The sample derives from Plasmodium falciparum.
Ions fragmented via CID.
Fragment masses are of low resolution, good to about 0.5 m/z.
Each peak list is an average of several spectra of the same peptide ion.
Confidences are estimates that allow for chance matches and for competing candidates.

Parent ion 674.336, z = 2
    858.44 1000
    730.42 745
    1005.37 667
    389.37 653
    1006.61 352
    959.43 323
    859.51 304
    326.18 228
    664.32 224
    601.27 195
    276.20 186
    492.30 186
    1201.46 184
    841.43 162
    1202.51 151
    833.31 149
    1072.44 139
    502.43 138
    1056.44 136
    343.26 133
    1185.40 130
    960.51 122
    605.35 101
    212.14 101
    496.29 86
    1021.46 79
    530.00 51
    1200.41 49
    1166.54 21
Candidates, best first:
1. NNNFQNNILEK (confidence 99%)
Modifications: none
Calculated mass: 1346.6579 Da
Intensity explained: 78%
Bond coverage: 7 of 10
Fragment ions: 858.44 y7; 730.42 y6; 1005.37 y8; 389.37 y3; 959.43 b8; 859.51 y7 M+1; 326.18 b3-NH3; 601.27 b5-NH3; 276.20 y2; 1201.46 b10; 841.43 y7-NH3; 1202.51 b10 M+1; 1072.44 b9; 502.43 y4; 343.26 b3; 960.51 b8 M+1; 212.14 b2-NH3